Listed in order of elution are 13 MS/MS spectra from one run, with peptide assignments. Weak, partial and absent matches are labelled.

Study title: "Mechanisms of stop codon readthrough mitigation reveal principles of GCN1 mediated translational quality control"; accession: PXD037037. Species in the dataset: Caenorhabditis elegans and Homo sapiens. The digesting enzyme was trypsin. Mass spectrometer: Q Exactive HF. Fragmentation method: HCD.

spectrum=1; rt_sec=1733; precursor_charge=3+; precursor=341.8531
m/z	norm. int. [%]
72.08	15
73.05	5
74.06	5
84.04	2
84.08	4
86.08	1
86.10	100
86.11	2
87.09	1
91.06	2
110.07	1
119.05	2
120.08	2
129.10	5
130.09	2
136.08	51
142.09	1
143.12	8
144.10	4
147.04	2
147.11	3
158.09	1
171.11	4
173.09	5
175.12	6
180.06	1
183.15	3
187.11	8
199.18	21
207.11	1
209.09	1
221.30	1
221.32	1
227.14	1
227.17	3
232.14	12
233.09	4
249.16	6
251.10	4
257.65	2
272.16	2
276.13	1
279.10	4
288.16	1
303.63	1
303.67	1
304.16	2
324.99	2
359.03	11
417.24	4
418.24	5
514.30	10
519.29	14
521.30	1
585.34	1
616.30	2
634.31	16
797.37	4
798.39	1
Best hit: LIYDTK(cm)GR
Certainty: more likely than not, 75%
Alternative assignments: other (less likely, 25%)
Peak assignments: imm L/I 86.10, imm Y 136.08, a_2+ 199.18, y_5+ 634.31, y_4+ 519.29, y_2+ 232.14, y_1+ 175.12, y_3+ 418.24, imm T 74.06, y_6+ 797.37, int(YD) 279.10, int(YD-CO) 251.10, b_2+ 227.17, y_5-H2O+ 616.30, int(TK(cm)) 288.16, y_1-NH3+ 158.09

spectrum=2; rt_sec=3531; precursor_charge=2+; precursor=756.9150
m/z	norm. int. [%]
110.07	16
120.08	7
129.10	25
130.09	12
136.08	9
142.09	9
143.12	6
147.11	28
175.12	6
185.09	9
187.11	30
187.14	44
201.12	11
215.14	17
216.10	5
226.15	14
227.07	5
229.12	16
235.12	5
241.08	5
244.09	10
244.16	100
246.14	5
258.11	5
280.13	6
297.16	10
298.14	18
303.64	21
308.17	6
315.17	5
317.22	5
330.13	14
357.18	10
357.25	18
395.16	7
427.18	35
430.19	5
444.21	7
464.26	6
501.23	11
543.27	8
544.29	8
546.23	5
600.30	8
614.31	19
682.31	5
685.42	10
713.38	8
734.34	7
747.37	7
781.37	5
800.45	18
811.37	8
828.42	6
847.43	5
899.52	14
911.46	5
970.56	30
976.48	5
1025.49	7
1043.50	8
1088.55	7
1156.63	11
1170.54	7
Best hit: IDQK(cm)AVDSQILPK
Certainty: more likely than not, 75%
Alternative assignments: other (less likely, 25%)
Peak assignments: y_2+ 244.16, y_9+ 970.56, y_1+ 147.11, y_1-H2O+ 129.10, b_5+ 614.31, y_7+ 800.45, y_3+ 357.25, b_2+ 229.12, y_2-H2O+ 226.15, y_8+ 899.52, y_1-NH3+ 130.09, a_2+ 201.12, int(DQK(cm)A) 501.23, y_6+ 685.42, b_3+ 357.18, int(DQ) 244.09, b_4+ 543.27, b_9+ 1043.50, b_6+ 713.38, int(DSQI) 444.21, b_9-H2O+ 1025.49, b_7+ 828.42, int(QK(cm)) 315.17, int(DQK(cm)) 430.19, int(SQ) 216.10

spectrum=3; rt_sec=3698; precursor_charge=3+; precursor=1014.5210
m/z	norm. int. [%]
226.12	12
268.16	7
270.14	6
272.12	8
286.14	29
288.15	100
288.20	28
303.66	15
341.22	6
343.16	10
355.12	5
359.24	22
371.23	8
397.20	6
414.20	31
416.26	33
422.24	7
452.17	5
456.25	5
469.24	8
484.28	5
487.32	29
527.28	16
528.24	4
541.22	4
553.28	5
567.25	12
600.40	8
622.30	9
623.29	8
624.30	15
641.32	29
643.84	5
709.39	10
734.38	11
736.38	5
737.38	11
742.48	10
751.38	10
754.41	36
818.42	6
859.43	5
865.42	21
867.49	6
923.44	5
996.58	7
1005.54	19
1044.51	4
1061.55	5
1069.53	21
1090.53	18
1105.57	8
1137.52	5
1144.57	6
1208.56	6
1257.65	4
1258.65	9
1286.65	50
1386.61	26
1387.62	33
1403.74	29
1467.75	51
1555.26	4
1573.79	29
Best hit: AAEAAINILKANASIC(cam)FAVPDPLM(ox)PDPSK at M+1
Certainty: about even, 60%
Alternative assignments: other (about even, 40%)
Peak assignments: b_8+ 754.41, b_5+ 414.20, b_7+ 641.32, b_6+ 527.28, b_7-NH3+ 624.30, b_8-NH3+ 737.38, b_4+ 343.16, b_3+ 272.12, b_9+ 867.49

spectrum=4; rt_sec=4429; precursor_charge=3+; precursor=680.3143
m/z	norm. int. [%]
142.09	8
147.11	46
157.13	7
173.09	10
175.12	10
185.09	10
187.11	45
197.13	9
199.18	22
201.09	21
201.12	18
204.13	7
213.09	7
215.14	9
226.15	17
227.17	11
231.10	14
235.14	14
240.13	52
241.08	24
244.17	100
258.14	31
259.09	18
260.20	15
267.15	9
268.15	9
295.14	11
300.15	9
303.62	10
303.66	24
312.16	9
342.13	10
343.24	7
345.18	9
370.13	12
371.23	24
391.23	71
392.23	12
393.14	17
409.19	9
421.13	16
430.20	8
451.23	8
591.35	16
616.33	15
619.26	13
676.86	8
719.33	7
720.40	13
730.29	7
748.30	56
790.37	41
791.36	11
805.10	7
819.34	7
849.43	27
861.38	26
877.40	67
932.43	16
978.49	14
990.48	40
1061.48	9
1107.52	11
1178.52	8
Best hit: SDK(cm)TEEIAEEEETVFPK
Certainty: more likely than not, 70%
Alternative assignments: other (less likely, 30%)
Peak assignments: y_2+ 244.17, y_3+ 391.23, b_6+ 748.30, y_1+ 147.11, y_7+ 849.43, b_7+ 861.38, y_2-H2O+ 226.15, y_5+ 591.35, b_8+ 932.43, y_8+ 978.49, b_5+ 619.26, y_6+ 720.40, y_9+ 1107.52, b_9+ 1061.48, b_6-H2O+ 730.29

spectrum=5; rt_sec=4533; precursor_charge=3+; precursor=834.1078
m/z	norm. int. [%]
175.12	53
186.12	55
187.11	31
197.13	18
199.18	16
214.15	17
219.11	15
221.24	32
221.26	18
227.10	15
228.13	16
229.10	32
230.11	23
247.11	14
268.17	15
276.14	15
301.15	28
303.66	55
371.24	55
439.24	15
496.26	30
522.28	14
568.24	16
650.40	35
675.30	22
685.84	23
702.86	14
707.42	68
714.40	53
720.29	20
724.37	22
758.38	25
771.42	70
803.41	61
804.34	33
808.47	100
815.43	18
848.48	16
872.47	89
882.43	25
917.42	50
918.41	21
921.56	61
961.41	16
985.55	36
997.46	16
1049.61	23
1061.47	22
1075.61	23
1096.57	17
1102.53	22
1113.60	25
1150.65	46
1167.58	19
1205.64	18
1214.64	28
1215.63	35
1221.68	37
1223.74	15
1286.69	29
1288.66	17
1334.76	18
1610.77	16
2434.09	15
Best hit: KGDSSAEELK(cam)LATQLTGPVM(ox)PVR
Certainty: highly likely, 90%
Protein: Large ribosomal subunit protein eL13 (RPL13, P26373)
Taxon: Homo sapiens
Peak assignments: y_8-CH4SO+ 808.47, y_8+ 872.47, y_7+ 771.42, y_7-CH4SO+ 707.42, y_9-CH4SO+ 921.56, y_3+ 371.24, b_2+ 186.12, y_6+ 714.40, y_1+ 175.12, b_9+ 917.42, y_11-CH4SO+ 1150.65, y_9+ 985.55, y_6-CH4SO+ 650.40, b_11+ 1215.63, b_8+ 804.34, b_3+ 301.15, y_11+ 1214.64, y_10+ 1113.60, b_14++ 758.38, y_10-CH4SO+ 1049.61, b_13-NH3++ 685.84, b_10+ 1102.53, b_7+ 675.30, y_10-NH3+ 1096.57

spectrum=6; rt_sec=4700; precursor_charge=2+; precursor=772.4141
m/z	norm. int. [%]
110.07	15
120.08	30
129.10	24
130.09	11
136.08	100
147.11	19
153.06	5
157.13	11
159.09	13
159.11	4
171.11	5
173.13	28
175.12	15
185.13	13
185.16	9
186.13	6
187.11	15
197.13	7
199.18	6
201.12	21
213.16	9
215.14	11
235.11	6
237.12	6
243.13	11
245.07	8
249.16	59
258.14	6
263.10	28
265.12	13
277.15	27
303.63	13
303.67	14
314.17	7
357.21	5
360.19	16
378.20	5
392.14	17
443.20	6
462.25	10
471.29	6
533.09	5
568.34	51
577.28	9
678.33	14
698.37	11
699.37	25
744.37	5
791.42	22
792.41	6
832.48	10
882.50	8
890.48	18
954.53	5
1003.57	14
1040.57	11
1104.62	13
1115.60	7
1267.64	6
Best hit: YLYTLVITDK(cm)EK
Certainty: more likely than not, 75%
Alternative assignments: other (less likely, 25%)
Peak assignments: imm Y 136.08, a_2+ 249.16, b_2+ 277.15, b_11++ 699.37, y_1-H2O+ 129.10, y_6+ 791.42, y_1+ 147.11, y_7+ 890.48, int(LYT-H2O) 360.19, y_5+ 678.33, y_8+ 1003.57, y_9+ 1104.62, y_1-NH3+ 130.09, y_3+ 462.25, y_4+ 577.28, y_2-H2O+ 258.14, int(LYT) 378.20

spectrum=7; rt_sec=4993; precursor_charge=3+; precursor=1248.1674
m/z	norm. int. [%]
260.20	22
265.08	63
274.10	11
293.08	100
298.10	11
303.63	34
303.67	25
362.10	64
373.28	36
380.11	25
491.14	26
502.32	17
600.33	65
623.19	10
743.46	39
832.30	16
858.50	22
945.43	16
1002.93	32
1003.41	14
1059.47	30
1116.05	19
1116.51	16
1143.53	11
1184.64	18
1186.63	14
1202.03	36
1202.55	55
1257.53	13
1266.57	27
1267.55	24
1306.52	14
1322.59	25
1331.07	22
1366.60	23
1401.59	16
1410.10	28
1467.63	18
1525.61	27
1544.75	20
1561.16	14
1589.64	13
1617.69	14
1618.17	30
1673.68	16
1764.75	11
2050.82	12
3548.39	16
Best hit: M(diox)ESEGGADDSAEEGDLLDDDDNEDRGDDQLELIK
Certainty: highly likely, 90%
Protein: Heterogeneous nuclear ribonucleoproteins C1/C2 (HNRNPC, P07910)
Taxon: Homo sapiens
Peak assignments: b_2+ 293.08, b_3-H2O+ 362.10, a_2+ 265.08, y_6+ 743.46, y_3+ 373.28, y_21++ 1202.03, y_17++ 1002.93, y_18++ 1059.47, y_25++ 1410.10, y_22++ 1266.57, b_4-H2O+ 491.14, b_3+ 380.11, y_23-NH3++ 1322.59, y_24++ 1366.60, y_2+ 260.20, y_23++ 1331.07, y_7+ 858.50, y_13+ 1544.75, y_26++ 1467.63, y_4+ 502.32, y_31-NH3++ 1673.68, y_16++ 945.43, y_25-NH3++ 1401.59, y_30++ 1617.69, y_10+ 1186.63, int(SEG) 274.10, b_6+ 623.19

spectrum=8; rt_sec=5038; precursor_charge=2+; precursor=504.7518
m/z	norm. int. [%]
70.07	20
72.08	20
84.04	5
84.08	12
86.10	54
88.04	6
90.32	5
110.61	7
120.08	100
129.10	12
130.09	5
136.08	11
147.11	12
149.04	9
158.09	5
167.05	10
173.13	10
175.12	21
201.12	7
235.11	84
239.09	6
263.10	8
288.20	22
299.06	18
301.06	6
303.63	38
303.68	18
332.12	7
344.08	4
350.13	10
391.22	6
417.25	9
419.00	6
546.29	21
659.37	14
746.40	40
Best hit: DFSLEQ(deam)LR
Certainty: almost certain, 99%
Protein: Membrane-associated progesterone receptor component 2 (PGRMC2, O15173)
Taxon: Homo sapiens
Peak assignments: imm F 120.08, a_2+ 235.11, imm L/I 86.10, y_6+ 746.40, y_2+ 288.20, y_4+ 546.29, y_1+ 175.12, y_5+ 659.37, b_3+ 350.13, int(SL-CO) 173.13, y_3+ 417.25, b_2+ 263.10, int(SL) 201.12, b_3-H2O+ 332.12, a_1+ 88.04, imm E-H2O 84.04, y_1-NH3+ 158.09

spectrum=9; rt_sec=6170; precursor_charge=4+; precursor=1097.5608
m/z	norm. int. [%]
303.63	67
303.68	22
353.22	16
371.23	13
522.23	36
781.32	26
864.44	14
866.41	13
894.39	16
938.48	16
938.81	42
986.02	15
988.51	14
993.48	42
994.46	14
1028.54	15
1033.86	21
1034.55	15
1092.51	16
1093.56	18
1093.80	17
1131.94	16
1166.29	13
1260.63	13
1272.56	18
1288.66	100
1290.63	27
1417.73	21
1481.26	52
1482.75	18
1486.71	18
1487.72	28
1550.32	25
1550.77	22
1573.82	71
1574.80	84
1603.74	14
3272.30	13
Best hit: RGPVWQEAPQLPVDPHRDTILNAIEQHPVVVISGDTGC(cam)GK at M+1
Certainty: less likely, 20%
Alternative assignments: RGPVWQEAPQLPVDPHRDTILN(deam)AIEQHPVVVISGDTGC(cam)GK (less likely, 10%); RGPVWQ(deam)EAPQLPVDPHRDTILNAIEQHPVVVISGDTGC(cam)GK (less likely, 10%); RGPVWQEAPQ(deam)LPVDPHRDTILNAIEQHPVVVISGDTGC(cam)GK (less likely, 10%); other (about even, 50%)
Peak assignments, assuming the first: y_13+ 1288.66, b_14+ 1573.82, b_26++ 1481.26, y_10+ 993.48, y_26+++ iso1 938.81, y_5+ 522.23, y_8+ 781.32, y_9+ 894.39, b_30+++ 1131.94, y_26+++ 938.48, b_23+++ 864.44

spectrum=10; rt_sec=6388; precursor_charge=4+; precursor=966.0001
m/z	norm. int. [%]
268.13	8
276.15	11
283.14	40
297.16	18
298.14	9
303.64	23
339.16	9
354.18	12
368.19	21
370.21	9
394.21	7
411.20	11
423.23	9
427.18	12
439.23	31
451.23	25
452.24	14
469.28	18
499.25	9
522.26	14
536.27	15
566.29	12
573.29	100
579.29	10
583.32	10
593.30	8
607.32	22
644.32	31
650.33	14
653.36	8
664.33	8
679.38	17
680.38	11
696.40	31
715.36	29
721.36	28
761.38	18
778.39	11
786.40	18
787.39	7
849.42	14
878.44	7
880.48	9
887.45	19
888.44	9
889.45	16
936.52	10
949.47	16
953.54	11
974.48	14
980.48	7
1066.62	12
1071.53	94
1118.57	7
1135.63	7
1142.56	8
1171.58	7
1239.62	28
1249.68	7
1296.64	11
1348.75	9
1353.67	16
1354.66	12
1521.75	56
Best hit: VNINAALVEDIINLEEVNEEMKSVIEALKDNFNK at M+3
Certainty: about even, 50%
Alternative assignments: other (about even, 50%)
Peak assignments: b_7+ 696.40, b_7-NH3+ 679.38, y_23++ 1353.67, y_4+ 522.26, b_6-NH3+ 566.29, y_12-H2O++ 680.38, b_6+ 583.32, b_4-H2O+ 423.23

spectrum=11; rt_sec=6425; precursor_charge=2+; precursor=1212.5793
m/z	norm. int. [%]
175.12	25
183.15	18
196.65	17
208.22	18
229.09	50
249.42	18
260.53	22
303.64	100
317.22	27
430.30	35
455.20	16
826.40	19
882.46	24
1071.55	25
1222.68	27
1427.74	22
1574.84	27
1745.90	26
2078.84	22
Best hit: NNFSDTGNFGFGIQEHIDLGIK at M+1
Certainty: about even, 40%
Alternative assignments: NNFSDTGN(deam)FGFGIQEHIDLGIK (less likely, 10%); NNFSDTGNFGFGIQ(deam)EHIDLGIK (less likely, 5%); other (about even, 45%)
Peak assignments, assuming the first: b_2+ 229.09, y_4+ 430.30, y_11+ 1222.68, y_3+ 317.22

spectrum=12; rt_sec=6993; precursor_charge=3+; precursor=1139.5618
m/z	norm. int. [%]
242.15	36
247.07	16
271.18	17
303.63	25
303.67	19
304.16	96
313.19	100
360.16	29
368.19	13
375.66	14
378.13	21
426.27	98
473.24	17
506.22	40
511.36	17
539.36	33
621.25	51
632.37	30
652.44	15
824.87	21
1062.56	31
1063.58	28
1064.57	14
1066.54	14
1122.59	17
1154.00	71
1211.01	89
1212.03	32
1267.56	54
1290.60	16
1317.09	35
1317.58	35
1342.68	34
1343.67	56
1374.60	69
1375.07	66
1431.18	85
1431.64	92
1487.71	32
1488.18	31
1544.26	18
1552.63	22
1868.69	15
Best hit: IIHTGEKFYNC(cam)NEC(cam)GKALSSHSTLIIHER at M+2
Certainty: about even, 40%
Alternative assignments: other (about even, 60%)
Peak assignments: y_2+ 304.16, b_25++ 1431.18, b_22++ 1267.56, b_26++ 1487.71

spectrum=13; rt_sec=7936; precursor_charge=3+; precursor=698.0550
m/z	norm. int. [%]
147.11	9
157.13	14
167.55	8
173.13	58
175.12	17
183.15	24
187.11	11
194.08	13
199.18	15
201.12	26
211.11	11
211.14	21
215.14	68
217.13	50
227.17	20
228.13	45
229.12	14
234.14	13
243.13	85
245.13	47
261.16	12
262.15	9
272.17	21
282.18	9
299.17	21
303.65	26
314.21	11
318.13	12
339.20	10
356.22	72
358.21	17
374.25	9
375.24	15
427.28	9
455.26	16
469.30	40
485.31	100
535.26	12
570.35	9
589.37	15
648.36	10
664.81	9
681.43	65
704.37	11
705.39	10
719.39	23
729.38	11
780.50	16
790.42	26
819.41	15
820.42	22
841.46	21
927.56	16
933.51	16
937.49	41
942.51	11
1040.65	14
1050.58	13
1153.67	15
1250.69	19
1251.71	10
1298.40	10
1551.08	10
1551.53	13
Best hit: VQALTTDISLIFAALK(cm)DSK
Certainty: more likely than not, 70%
Alternative assignments: other (less likely, 30%)
Peak assignments: b_2+ 228.13, y_8+ 937.49, y_7+ 790.42, y_6+ 719.39, b_3+ 299.17, y_11+ 1250.69, y_9+ 1050.58, y_2+ 234.14, y_4+ 535.26, b_7+ 729.38, b_2-NH3+ 211.11, y_5+ 648.36, y_1+ 147.11